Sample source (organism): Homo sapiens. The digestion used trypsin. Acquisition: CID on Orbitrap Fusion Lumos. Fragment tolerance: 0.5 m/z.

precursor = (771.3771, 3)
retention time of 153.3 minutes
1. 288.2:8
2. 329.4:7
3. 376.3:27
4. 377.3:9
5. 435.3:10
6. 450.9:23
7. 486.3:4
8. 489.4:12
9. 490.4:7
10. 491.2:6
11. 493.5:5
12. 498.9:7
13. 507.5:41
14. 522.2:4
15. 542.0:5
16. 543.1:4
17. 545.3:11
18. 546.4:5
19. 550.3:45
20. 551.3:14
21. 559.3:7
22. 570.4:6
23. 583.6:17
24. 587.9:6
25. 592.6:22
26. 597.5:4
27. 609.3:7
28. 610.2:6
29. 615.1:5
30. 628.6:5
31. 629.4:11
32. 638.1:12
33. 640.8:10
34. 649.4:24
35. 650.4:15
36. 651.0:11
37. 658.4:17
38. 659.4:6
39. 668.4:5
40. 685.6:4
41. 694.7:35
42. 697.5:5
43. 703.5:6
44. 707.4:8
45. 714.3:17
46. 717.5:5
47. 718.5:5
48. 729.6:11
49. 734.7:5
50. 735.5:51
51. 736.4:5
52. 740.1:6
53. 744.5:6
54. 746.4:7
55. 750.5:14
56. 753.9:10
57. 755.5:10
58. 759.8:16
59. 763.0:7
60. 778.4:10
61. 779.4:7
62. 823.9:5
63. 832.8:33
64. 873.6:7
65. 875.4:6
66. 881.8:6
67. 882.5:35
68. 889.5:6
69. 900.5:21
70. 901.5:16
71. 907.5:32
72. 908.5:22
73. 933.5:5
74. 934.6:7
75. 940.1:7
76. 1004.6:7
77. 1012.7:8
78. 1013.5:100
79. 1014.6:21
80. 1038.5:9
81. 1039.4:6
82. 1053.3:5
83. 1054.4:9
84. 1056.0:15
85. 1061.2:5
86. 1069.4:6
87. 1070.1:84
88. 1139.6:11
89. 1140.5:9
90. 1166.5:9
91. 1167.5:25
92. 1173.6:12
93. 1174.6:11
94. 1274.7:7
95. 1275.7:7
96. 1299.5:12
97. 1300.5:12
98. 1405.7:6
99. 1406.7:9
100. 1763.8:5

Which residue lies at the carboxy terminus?
It is arginine (R).

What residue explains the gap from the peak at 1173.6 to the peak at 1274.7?
Between the peaks lies a gap of 101.1, matching threonine (T), for which the residue mass is 101.0.

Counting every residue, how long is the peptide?
The peptide is 17 residues long.

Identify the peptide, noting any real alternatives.
(+229.16)-VSELNQLC(+57.02)TMEEVDM(+15.99)IR (near certain)

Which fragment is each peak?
[(288.2, "y2"), (435.3, "y3"), (550.3, "y4"), (649.4, "y5"), (778.4, "y6"), (907.5, "y7"), (1038.5, "y8"), (1139.6, "y9"), (570.4, "y9^2"), (1299.5, "y10"), (329.4, "b1"), (545.3, "b3"), (658.4, "b4"), (900.5, "b6"), (450.9, "b6^2"), (507.5, "b7^2"), (1173.6, "b8"), (1274.7, "b9"), (638.1, "b9^2"), (1405.7, "b10"), (703.5, "b10^2"), (832.8, "b12^2"), (1069.4, "b16^2"), (889.5, "y7-H2O"), (875.4, "y14-H2O^2"), (755.5, "b5-NH3"), (694.7, "b10-H2O^2"), (546.4, "b3 13C"), (551.3, "y4 13C"), (659.4, "b4 13C"), (901.5, "b6 13C"), (908.5, "y7 13C"), (1039.4, "y8 13C"), (1140.5, "y9 13C"), (1275.7, "b9 13C"), (1300.5, "y10 13C")]

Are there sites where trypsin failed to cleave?
The peptide contains none.

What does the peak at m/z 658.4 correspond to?
That peak, m/z 658.4, is b4: the first 4 residues (VSEL), charge 1+.

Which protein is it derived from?
Dedicator of cytokinesis protein 10 (DOCK10, Q96BY6), residues 2040 to 2056.